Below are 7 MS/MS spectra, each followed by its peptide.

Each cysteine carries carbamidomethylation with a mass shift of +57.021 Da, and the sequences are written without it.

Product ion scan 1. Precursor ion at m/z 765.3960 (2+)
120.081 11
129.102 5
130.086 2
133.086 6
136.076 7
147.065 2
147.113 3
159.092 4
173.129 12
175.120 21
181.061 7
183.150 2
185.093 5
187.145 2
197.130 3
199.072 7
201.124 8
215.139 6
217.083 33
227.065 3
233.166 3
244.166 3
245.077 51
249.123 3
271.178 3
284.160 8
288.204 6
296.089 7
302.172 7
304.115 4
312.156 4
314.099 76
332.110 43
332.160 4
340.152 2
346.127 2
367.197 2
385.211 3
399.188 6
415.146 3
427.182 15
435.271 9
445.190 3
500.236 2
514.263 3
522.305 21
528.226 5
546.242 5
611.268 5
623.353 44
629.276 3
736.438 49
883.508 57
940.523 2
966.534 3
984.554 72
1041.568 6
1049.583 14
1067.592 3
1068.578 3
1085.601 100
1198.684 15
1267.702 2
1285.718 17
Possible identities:
1. DESLTTFLTSFIR (0.99)
Taxon: Sordaria macrospora
Marked peaks:
120.081 11 Imm-F
129.102 5 ?
130.086 2 ?
133.086 6 ?
136.076 7 ?
147.065 2 ?
147.113 3 ?
159.092 4 ?
173.129 12 int(SL-CO)
175.120 21 y1
181.061 7 ?
183.150 2 ?
185.093 5 ?
187.145 2 int(LT-CO)
197.130 3 int(LT-H2O)
199.072 7 ?
201.124 8 int(SL)
215.139 6 int(LT)
217.083 33 a2
227.065 3 b2-H2O
233.166 3 ?
244.166 3 ?
245.077 51 b2
249.123 3 int(TF)
271.178 3 y2-NH3
284.160 8 int(SLT-H2O)
288.204 6 y2
296.089 7 ?
302.172 7 int(SLT)
304.115 4 a3
312.156 4 ?
314.099 76 b3-H2O
332.110 43 b3
332.160 4 ?
340.152 2 ?
346.127 2 ?
367.197 2 ?
385.211 3 ?
399.188 6 ?
415.146 3 ?
427.182 15 b4-H2O
435.271 9 y3
445.190 3 b4
500.236 2 ?
514.263 3 ?
522.305 21 y4
528.226 5 b5-H2O
546.242 5 b5
611.268 5 ?
623.353 44 y5
629.276 3 b6-H2O
736.438 49 y6
883.508 57 y7
940.523 2 ?
966.534 3 y8-H2O
984.554 72 y8
1041.568 6 ?
1049.583 14 ?
1067.592 3 y9-H2O
1068.578 3 y9-NH3
1085.601 100 y9
1198.684 15 y10
1267.702 2 y11-H2O
1285.718 17 y11

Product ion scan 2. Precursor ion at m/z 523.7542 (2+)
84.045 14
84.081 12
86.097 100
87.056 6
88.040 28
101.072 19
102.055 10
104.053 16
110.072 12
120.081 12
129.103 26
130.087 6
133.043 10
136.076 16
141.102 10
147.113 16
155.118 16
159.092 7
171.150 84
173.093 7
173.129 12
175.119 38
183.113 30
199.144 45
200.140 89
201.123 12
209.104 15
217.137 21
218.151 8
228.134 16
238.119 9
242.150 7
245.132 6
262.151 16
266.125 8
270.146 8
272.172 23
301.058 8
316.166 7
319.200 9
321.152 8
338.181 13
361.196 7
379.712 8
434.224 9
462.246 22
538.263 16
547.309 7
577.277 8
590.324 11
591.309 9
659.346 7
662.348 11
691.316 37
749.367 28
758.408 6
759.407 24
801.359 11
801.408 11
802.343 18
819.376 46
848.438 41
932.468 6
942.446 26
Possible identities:
1. NLQNDTWR (0.99)
Taxon: Sordaria macrospora
Marked peaks:
84.045 14 Imm-Q-NH3
84.081 12 ?
86.097 100 Imm-L/I
87.056 6 a1
88.040 28 Imm-D
101.072 19 Imm-Q
102.055 10 ?
104.053 16 ?
110.072 12 ?
120.081 12 ?
129.103 26 ?
130.087 6 ?
133.043 10 ?
136.076 16 ?
141.102 10 ?
147.113 16 ?
155.118 16 ?
159.092 7 Imm-W
171.150 84 ?
173.093 7 ?
173.129 12 ?
175.119 38 y1
183.113 30 ?
199.144 45 ?
200.140 89 a2
201.123 12 ?
209.104 15 ?
217.137 21 ?
218.151 8 ?
228.134 16 b2
238.119 9 ?
242.150 7 ?
245.132 6 ?
262.151 16 ?
266.125 8 ?
270.146 8 ?
272.172 23 ?
301.058 8 ?
316.166 7 ?
319.200 9 ?
321.152 8 ?
338.181 13 b3-H2O
361.196 7 y2
379.712 8 ?
434.224 9 ?
462.246 22 y3
538.263 16 ?
547.309 7 ?
577.277 8 y4
590.324 11 ?
591.309 9 ?
659.346 7 ?
662.348 11 ?
691.316 37 y5
749.367 28 ?
758.408 6 ?
759.407 24 ?
801.359 11 y6-H2O
801.408 11 ?
802.343 18 y6-NH3
819.376 46 y6
848.438 41 ?
932.468 6 y7
942.446 26 ?

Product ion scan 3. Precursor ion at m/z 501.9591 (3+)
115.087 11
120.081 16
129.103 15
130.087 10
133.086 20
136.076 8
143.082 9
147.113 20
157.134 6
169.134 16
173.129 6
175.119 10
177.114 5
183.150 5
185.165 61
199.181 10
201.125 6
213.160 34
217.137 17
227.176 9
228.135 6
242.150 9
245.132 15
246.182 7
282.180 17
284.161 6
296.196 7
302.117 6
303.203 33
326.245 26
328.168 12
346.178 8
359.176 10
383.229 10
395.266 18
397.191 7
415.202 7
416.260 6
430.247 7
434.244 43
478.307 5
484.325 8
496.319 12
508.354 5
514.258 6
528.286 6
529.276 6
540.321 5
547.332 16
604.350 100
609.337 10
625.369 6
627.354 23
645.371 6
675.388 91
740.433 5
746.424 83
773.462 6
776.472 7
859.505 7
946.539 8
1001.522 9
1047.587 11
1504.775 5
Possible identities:
1. VILMTSIAAGLMGVK (0.99)
Taxon: Sordaria macrospora
Marked peaks:
115.087 11 int(AA-CO)
120.081 16 ?
129.103 15 y1-H2O
130.087 10 y1-NH3
133.086 20 ?
136.076 8 ?
143.082 9 int(AA)
147.113 20 y1
157.134 6 ?
169.134 16 ?
173.129 6 int(SI-CO)
175.119 10 ?
177.114 5 ?
183.150 5 ?
185.165 61 a2
199.181 10 int(IL-CO)
201.125 6 int(SI)
213.160 34 b2
217.137 17 int(LM-CO)
227.176 9 int(IL)
228.135 6 ?
242.150 9 int(AGL)
245.132 15 int(LM)
246.182 7 y2
282.180 17 ?
284.161 6 ?
296.196 7 ?
302.117 6 ?
303.203 33 y3
326.245 26 b3
328.168 12 int(LMT-H2O)
346.178 8 int(LMT)
359.176 10 int(GLMG)
383.229 10 ?
395.266 18 ?
397.191 7 ?
415.202 7 ?
416.260 6 ?
430.247 7 ?
434.244 43 y4
478.307 5 ?
484.325 8 ?
496.319 12 ?
508.354 5 ?
514.258 6 ?
528.286 6 ?
529.276 6 ?
540.321 5 b5-H2O
547.332 16 y5
604.350 100 y6
609.337 10 ?
625.369 6 ?
627.354 23 b6-H2O
645.371 6 b6
675.388 91 y7
740.433 5 b7-H2O
746.424 83 y8
773.462 6 ?
776.472 7 ?
859.505 7 y9
946.539 8 y10
1001.522 9 ?
1047.587 11 y11
1504.775 5 ?

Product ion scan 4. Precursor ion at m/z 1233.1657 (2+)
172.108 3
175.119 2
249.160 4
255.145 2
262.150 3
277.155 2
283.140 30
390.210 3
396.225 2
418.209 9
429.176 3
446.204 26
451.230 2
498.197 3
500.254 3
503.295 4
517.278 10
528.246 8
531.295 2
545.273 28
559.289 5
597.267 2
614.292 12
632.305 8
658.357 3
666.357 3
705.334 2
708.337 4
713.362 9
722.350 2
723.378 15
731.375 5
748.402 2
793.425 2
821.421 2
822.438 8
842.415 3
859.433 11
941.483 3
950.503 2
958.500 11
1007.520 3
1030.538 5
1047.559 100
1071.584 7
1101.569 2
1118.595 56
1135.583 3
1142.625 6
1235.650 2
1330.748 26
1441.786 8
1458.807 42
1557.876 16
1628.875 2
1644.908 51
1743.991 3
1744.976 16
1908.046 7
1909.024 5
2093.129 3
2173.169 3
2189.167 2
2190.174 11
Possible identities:
1. YLPGQYVSVQVLAPQVGYLQSR (0.99)
Taxon: Sordaria macrospora
Marked peaks:
172.108 3 ?
175.119 2 y1
249.160 4 a2
255.145 2 ?
262.150 3 y2
277.155 2 b2
283.140 30 int(PGQ)
390.210 3 y3
396.225 2 int(LPGQ)
418.209 9 ?
429.176 3 ?
446.204 26 int(PGQY)
451.230 2 ?
498.197 3 ?
500.254 3 ?
503.295 4 y4
517.278 10 ?
528.246 8 ?
531.295 2 a5
545.273 28 int(PGQYV)
559.289 5 b5
597.267 2 ?
614.292 12 ?
632.305 8 int(PGQYVS)
658.357 3 int(PQVGYL)
666.357 3 y5
705.334 2 ?
708.337 4 ?
713.362 9 ?
722.350 2 b6
723.378 15 y6
731.375 5 ?
748.402 2 ?
793.425 2 a7
821.421 2 b7
822.438 8 ?
842.415 3 ?
859.433 11 ?
941.483 3 ?
950.503 2 y8
958.500 11 ?
1007.520 3 b9
1030.538 5 y9-NH3
1047.559 100 y9
1071.584 7 ?
1101.569 2 y10-NH3
1118.595 56 y10
1135.583 3 b10
1142.625 6 y21-H2O++
1235.650 2 ?
1330.748 26 y12
1441.786 8 y13-NH3
1458.807 42 y13
1557.876 16 y14
1628.875 2 ?
1644.908 51 y15
1743.991 3 y16
1744.976 16 ?
1908.046 7 ?
1909.024 5 ?
2093.129 3 ?
2173.169 3 ?
2189.167 2 y20
2190.174 11 ?

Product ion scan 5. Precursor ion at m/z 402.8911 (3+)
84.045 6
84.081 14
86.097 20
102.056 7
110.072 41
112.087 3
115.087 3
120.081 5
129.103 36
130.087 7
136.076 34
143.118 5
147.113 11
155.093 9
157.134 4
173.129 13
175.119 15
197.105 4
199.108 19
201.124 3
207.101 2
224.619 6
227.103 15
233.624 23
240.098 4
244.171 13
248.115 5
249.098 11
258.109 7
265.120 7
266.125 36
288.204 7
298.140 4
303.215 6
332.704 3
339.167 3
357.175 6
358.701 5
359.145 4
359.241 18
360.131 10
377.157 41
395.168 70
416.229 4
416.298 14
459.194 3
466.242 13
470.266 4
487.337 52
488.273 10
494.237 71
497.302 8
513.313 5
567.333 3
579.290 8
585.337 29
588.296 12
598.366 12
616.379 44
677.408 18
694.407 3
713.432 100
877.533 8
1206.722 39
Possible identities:
1. HQEVPEALRK (0.99)
Taxon: Sordaria macrospora
Marked peaks:
84.045 6 Imm-E-H2O
84.081 14 Imm-K-NH3
86.097 20 Imm-L/I
102.056 7 Imm-E
110.072 41 Imm-H
112.087 3 Imm-R-NH3
115.087 3 ?
120.081 5 ?
129.103 36 y1-H2O
130.087 7 y1-NH3
136.076 34 ?
143.118 5 ?
147.113 11 y1
155.093 9 ?
157.134 4 ?
173.129 13 ?
175.119 15 ?
197.105 4 ?
199.108 19 int(PE-CO)
201.124 3 ?
207.101 2 ?
224.619 6 ?
227.103 15 int(PE)
233.624 23 ?
240.098 4 int(QE-H2O)
244.171 13 y4++
248.115 5 b2-H2O
249.098 11 b2-NH3
258.109 7 int(QE)
265.120 7 ?
266.125 36 b2
288.204 7 ?
298.140 4 int(PEA)
303.215 6 y2
332.704 3 ?
339.167 3 int(QEV-H2O)
357.175 6 int(QEV)
358.701 5 ?
359.145 4 ?
359.241 18 ?
360.131 10 ?
377.157 41 b3-H2O
395.168 70 b3
416.229 4 ?
416.298 14 y3
459.194 3 ?
466.242 13 a4
470.266 4 ?
487.337 52 y4
488.273 10 ?
494.237 71 b4
497.302 8 ?
513.313 5 ?
567.333 3 ?
579.290 8 ?
585.337 29 ?
588.296 12 ?
598.366 12 y5-H2O
616.379 44 y5
677.408 18 ?
694.407 3 ?
713.432 100 y6
877.533 8 ?
1206.722 39 ?

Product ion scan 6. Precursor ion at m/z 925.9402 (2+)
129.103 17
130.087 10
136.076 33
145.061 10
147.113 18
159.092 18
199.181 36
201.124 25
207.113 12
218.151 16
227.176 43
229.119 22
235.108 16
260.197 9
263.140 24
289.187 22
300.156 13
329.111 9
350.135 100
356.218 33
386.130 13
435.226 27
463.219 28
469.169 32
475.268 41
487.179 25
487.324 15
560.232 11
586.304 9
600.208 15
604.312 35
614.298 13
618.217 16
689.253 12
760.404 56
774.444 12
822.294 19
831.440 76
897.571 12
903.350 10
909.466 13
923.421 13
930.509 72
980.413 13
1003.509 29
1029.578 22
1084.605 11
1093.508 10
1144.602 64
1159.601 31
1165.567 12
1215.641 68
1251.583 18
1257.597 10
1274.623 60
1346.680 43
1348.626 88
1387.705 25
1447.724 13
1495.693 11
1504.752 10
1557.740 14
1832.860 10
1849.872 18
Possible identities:
1. LLEFPSALEDCNMAIK (0.90)
Taxon: Sordaria macrospora
Marked peaks:
129.103 17 y1-H2O
130.087 10 y1-NH3
136.076 33 ?
145.061 10 ?
147.113 18 y1
159.092 18 ?
199.181 36 a2
201.124 25 ?
207.113 12 ?
218.151 16 ?
227.176 43 b2
229.119 22 ?
235.108 16 ?
260.197 9 y2
263.140 24 ?
289.187 22 ?
300.156 13 ?
329.111 9 ?
350.135 100 ?
356.218 33 b3
386.130 13 ?
435.226 27 ?
463.219 28 ?
469.169 32 ?
475.268 41 ?
487.179 25 ?
487.324 15 ?
560.232 11 ?
586.304 9 ?
600.208 15 ?
604.312 35 ?
614.298 13 ?
618.217 16 ?
689.253 12 ?
760.404 56 ?
774.444 12 ?
822.294 19 ?
831.440 76 ?
897.571 12 ?
903.350 10 ?
909.466 13 ?
923.421 13 ?
930.509 72 ?
980.413 13 y8
1003.509 29 ?
1029.578 22 ?
1084.605 11 ?
1093.508 10 y9
1144.602 64 ?
1159.601 31 ?
1165.567 12 ?
1215.641 68 ?
1251.583 18 y11
1257.597 10 ?
1274.623 60 ?
1346.680 43 ?
1348.626 88 y12
1387.705 25 ?
1447.724 13 ?
1495.693 11 y13
1504.752 10 ?
1557.740 14 ?
1832.860 10 ?
1849.872 18 ?
Another precursor seems to contribute: SNGSGTMADVVAGVEWAAK (2+), giving y2 218.151, y3 289.187, y4 475.268, y5 604.312, y7 760.404, y8 831.440, y9 930.509, y10 1029.578, y11 1144.602, y12 1215.641, y13 1346.680, y14 1447.724, y15 1504.752

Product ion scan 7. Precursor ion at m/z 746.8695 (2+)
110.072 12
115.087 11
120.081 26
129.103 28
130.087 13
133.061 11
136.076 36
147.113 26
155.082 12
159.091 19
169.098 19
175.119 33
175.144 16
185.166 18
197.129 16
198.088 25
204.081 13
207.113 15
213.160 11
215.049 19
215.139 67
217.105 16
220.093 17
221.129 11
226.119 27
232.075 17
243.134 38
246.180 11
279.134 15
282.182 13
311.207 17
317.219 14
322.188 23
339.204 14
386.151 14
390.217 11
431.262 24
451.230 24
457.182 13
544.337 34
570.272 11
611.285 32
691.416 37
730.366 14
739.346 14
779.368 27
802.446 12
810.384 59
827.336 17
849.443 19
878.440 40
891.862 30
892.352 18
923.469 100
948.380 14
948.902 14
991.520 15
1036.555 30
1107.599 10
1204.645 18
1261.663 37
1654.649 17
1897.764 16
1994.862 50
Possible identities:
1. ACGPAILAQGEFMK (0.99)
Taxon: Sordaria macrospora
Marked peaks:
110.072 12 ?
115.087 11 ?
120.081 26 Imm-F
129.103 28 y1-H2O
130.087 13 y1-NH3
133.061 11 ?
136.076 36 ?
147.113 26 y1
155.082 12 ?
159.091 19 ?
169.098 19 ?
175.119 33 ?
175.144 16 ?
185.166 18 ?
197.129 16 ?
198.088 25 ?
204.081 13 a2
207.113 15 ?
213.160 11 ?
215.049 19 ?
215.139 67 ?
217.105 16 ?
220.093 17 ?
221.129 11 ?
226.119 27 int(GPA)
232.075 17 b2
243.134 38 ?
246.180 11 ?
279.134 15 ?
282.182 13 int(PAI)
311.207 17 ?
317.219 14 ?
322.188 23 ?
339.204 14 int(GPAI)
386.151 14 b4
390.217 11 ?
431.262 24 ?
451.230 24 ?
457.182 13 b5
544.337 34 ?
570.272 11 b6
611.285 32 y5
691.416 37 ?
730.366 14 ?
739.346 14 y6
779.368 27 ?
802.446 12 ?
810.384 59 y7
827.336 17 ?
849.443 19 ?
878.440 40 ?
891.862 30 ?
892.352 18 ?
923.469 100 y8
948.380 14 ?
948.902 14 ?
991.520 15 ?
1036.555 30 y9
1107.599 10 y10
1204.645 18 y11
1261.663 37 y12
1654.649 17 ?
1897.764 16 ?
1994.862 50 ?

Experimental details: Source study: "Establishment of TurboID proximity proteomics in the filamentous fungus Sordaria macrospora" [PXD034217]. organism=Sordaria macrospora. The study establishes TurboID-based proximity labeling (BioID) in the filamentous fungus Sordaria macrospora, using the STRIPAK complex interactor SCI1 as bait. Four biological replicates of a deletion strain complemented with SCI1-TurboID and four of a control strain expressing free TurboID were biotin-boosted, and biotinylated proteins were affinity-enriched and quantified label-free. The protease used was trypsin. The instrument in this experiment was Q Exactive HF. These are deconvoluted peaks, so an ion of higher charge, the precursor included, can appear at its 1+ m/z.